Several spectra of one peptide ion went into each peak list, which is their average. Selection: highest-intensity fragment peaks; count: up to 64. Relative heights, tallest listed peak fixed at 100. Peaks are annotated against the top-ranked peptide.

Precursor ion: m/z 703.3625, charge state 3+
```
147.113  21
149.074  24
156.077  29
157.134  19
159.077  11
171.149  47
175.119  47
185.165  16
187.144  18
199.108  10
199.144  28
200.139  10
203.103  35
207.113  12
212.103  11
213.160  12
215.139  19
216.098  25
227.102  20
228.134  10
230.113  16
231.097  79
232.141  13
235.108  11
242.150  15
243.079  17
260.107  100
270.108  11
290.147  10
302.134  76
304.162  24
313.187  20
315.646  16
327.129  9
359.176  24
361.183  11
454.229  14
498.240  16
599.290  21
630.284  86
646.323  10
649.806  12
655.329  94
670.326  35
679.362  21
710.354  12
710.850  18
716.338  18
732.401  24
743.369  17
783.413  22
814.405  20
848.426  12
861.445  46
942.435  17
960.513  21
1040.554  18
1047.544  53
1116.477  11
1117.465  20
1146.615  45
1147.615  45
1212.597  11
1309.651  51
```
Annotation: 175.119 -> y1; 203.103 -> a2; 231.097 -> b2; 242.150 -> int(ALG); 290.147 -> y2; 302.134 -> b3; 361.183 -> y3; 454.229 -> b5-H2O; 498.240 -> y4; 599.290 -> y5; 646.323 -> y13-NH3++; 670.326 -> y6; 710.354 -> y14-NH3++; 710.850 -> y14-NH3++ M+1; 783.413 -> y7; 1040.554 -> y10; 1212.597 -> b13
Top hit: TEALGLSQPGNGSLLATHADR
Conf.: firm, 99%
Calculated mass: 2107.0658 Da | Intensity explained: 27% | Backbone bonds with an ion: 11 of 20 | Source protein: Dihydroxy-acid dehydratase (ilvD, P05791) | Order not fixed by the main ion series: T1-E2, L4-N11, G12-S13

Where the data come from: The biological source of the sample is Escherichia coli. Fragmentation technique: HCD.